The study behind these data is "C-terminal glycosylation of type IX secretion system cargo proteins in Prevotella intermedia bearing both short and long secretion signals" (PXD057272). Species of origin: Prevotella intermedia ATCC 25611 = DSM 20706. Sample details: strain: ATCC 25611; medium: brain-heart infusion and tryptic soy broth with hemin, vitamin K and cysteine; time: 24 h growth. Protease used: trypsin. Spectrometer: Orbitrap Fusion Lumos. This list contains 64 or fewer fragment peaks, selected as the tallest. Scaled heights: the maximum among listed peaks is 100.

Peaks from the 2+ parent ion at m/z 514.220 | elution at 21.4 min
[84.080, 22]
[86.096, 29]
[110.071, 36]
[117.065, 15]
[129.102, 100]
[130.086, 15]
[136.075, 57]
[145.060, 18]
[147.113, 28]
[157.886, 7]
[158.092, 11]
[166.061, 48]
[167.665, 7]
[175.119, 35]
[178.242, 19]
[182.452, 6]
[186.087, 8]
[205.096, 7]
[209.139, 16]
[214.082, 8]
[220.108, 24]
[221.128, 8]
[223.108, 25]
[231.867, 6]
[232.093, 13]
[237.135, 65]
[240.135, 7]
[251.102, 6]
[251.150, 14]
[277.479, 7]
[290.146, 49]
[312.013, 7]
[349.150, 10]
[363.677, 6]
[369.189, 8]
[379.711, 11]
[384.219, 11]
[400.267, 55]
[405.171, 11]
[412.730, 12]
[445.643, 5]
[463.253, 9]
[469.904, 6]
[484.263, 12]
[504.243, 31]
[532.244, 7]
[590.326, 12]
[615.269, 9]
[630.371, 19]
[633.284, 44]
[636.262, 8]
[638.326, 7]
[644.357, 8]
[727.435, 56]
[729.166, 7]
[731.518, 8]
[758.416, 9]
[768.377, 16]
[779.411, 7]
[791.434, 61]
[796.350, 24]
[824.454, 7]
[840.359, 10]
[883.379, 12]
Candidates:
- SGSYEVN[Deamidated]DR | 99%
PTMs: deamidation on N7
Cleavages seen: 7 of 8
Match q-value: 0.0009
Order not shown by the fragments: S1-G2
Matched peaks: 117.07 is a2; 136.08 is imm(Y); 145.06 is b2; 158.09 is y1-NH3; 175.12 is y1; 214.08 is b3-H2O; 232.09 is b3; 290.15 is y2; 405.17 is y3; 504.24 is y4; 615.27 is y5-H2O; 633.28 is y5; 796.35 is y6; 883.38 is y7